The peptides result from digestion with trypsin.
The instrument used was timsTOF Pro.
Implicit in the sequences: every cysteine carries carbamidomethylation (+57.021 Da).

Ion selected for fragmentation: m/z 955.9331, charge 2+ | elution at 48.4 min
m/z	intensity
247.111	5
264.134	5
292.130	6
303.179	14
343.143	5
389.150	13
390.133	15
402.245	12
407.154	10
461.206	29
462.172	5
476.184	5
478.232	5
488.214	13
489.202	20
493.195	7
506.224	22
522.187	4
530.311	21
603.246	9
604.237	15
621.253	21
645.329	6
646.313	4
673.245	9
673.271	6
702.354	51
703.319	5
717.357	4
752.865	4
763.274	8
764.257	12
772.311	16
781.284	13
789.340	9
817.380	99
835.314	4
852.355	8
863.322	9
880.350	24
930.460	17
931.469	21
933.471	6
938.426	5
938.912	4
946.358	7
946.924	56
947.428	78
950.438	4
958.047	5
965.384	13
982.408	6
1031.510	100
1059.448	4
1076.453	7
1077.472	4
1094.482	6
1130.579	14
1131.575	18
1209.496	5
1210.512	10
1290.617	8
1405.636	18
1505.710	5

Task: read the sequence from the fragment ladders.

The precursor m/z of 955.9331 at charge 2+ translates to a neutral mass of 1909.852 Da.

y ions: C-terminus first, starting mass water plus a proton (19.018):
y2 303.179: +284.161 = a gap that may be Q + R (this step gives no order)
y3 402.245: +99.066 = V
y4 530.311: +128.066 = Q
y5 645.329: +115.018 = D
y6 702.354: +57.025 = G
y7 817.380: +115.026 = D
y8 930.460: +113.080 = L/I
y9 1031.510: +101.050 = T
y10 1130.579: +99.069 = V
y11 1290.617: +160.038 = C(+57.02)
y12 1405.636: +115.019 = D
The last y ion falls 505.22 short of MH+, which corresponds to a gap, left open

b ladder from the N-terminus, baseline proton = 1.007:
b2 292.130: +291.123 = a gap that may be Q + Y (this step gives no order)
b3 407.154: +115.024 = D
b4 506.224: +99.070 = V
b5 621.253: +115.029 = D
b6 781.284: +160.031 = C(+57.02)
b7 880.350: +99.066 = V
b9 1094.482: +214.132 = a gap that may be L/I + T (this step gives no order)
b10 1209.496: +115.014 = D

These steps get as far as [gap 291.123]DVDCVTLDGDQV[gap 284.161], leaving the gaps open. L = Leu or Ile.

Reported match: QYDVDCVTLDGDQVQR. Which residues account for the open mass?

QY weighs 291.122, for the gap of 291.123.
QR weighs 284.160, for the gap of 284.161.
Peptide mass: 1909.848 Da (calculated).

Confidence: confident
Interpreted peaks:
| m/z | ion |
|---|---|
| 264.134 | a2 |
| 292.130 | b2 |
| 303.179 | y2 |
| 389.150 | b3-18 |
| 390.133 | b3-17 |
| 402.245 | y3 |
| 407.154 | b3 |
| 476.184 | int. DCVT |
| 478.232 | a4 |
| 488.214 | b4-18 |
| 489.202 | b4-17 |
| 493.195 | int. YDVD |
| 506.224 | b4 |
| 530.311 | y4 |
| 603.246 | b5-18 |
| 621.253 | b5 |
| 645.329 | y5 |
| 702.354 | y6 |
| 703.319 | y12^2 |
| 752.865 | y13^2 |
| 763.274 | b6-18 |
| 764.257 | b6-17 |
| 781.284 | b6 |
| 817.380 | y7 |
| 852.355 | a7 |
| 863.322 | b7-17 |
| 880.350 | b7 |
| 930.460 | y8 |
| 946.924 | precursor-18^2 |
| 947.428 | precursor-17^2 |
| 1031.510 | y9 |
| 1077.472 | b9-17 |
| 1094.482 | b9 |
| 1130.579 | y10 |
| 1131.575 | y10 13C |
| 1209.496 | b10 |
| 1290.617 | y11 |
| 1405.636 | y12 |